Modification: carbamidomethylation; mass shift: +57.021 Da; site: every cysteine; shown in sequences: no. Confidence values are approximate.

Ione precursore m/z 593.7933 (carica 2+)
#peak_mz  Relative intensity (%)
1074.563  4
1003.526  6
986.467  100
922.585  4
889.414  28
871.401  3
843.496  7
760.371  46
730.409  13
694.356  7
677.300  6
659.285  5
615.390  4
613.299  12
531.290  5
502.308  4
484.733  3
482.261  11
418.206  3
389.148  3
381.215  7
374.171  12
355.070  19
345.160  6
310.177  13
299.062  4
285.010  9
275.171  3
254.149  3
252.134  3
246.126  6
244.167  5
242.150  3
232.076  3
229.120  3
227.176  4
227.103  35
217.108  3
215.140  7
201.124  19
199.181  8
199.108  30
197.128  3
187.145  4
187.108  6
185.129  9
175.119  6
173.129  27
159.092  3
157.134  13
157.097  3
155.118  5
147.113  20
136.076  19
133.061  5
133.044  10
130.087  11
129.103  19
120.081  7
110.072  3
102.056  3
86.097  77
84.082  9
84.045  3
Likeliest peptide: LSPEFMTAYK
Conf.: 99%
Alternatives: nothing close
Mods: none | Error: -1.6 ppm | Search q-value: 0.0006 | Source protein: Eukaryotic translation initiation factor 3 subunit H (SMACR_03033, A0A8S8ZNR9) | Precursor neutral mass: 1185.572 Da
Matched peaks:
84.045: imm(E-H2O)
84.082: imm(K-NH3)
86.097: imm(L/I)
102.056: imm(E)
120.081: imm(F)
129.103: y1-H2O
130.087: y1-NH3
136.076: imm(Y)
147.113: y1
173.129: a2
199.108: PE-CO internal
201.124: b2
227.103: PE internal
310.177: y2
374.171: PEF internal
381.215: y3
482.261: y4
484.733: y8-H2O++
613.299: y5
677.300: PEFMTA internal
760.371: y6
871.401: y7-H2O
889.414: y7
986.467: y8

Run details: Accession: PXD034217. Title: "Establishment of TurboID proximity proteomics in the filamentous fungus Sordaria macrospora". organism=Sordaria macrospora. Sample details: material: mycelium; medium: Sordaria Westergaard's medium with 50 nM biotin and 40 mg/L arginine; time: 4 days growth; treatment: biotin boost 10 µM, 30 min; extract: biotin affinity purification (Strep-Tactin). Proteins were cut into peptides with trypsin. Source instrument: Q Exactive HF. Peaks come from MaxQuant's processed lists, in which most multiply charged fragments are given as 1+.